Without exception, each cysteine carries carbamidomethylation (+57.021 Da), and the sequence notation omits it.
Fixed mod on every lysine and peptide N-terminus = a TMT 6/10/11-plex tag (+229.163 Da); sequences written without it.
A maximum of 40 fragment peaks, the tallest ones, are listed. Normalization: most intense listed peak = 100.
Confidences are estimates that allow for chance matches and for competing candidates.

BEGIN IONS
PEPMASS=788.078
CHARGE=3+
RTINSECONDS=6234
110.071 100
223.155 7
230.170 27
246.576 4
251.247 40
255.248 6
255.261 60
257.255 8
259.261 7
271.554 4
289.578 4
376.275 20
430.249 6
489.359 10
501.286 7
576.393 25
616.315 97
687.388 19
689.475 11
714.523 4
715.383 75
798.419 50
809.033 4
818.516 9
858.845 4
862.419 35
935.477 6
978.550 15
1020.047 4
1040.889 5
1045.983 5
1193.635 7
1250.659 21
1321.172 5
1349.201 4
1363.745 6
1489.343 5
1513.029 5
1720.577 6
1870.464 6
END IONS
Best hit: EAADVM(+15.99)HIGSQCELSLK
Confidence: secure, 99%
Modified residues: oxidation on M6; Elemental formula: C94[13C]8H170N24[15N]2O33S2; Monoisotopic mass: 2361.2074 Da; Backbone bonds with an ion: 14 of 16; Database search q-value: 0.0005; Source protein: Calponin-homology (CH) domain-containing protein (MGAL_10B092334B, A0A8B6CEG0); Precursor neutral mass: 2361.212 Da
Annotation: 110.071 (imm H), 230.170 (tag ion), 376.275 (y1), 430.249 (b2), 489.359 (y2), 501.286 (b3), 576.393 (y3), 616.315 (b4), 687.388 (a5), 689.475 (y4), 715.383 (b5), 798.419 (b6-CH4SO), 818.516 (y5), 862.419 (b6), 935.477 (b7-CH4SO), 978.550 (y6), 1193.635 (y8), 1250.659 (y9), 1363.745 (y10)

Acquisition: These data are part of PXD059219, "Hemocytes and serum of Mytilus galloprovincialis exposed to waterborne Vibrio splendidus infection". Sample from Mytilus galloprovincialis. Experimental condition: run type: fraction series; material: hemocytes; tmt mix: 5 control and 5 Vibrio splendidus infected pools; fraction: high pH fraction 6. The peptides result from digestion with trypsin. Mass spectrometer: LTQ Orbitrap Elite.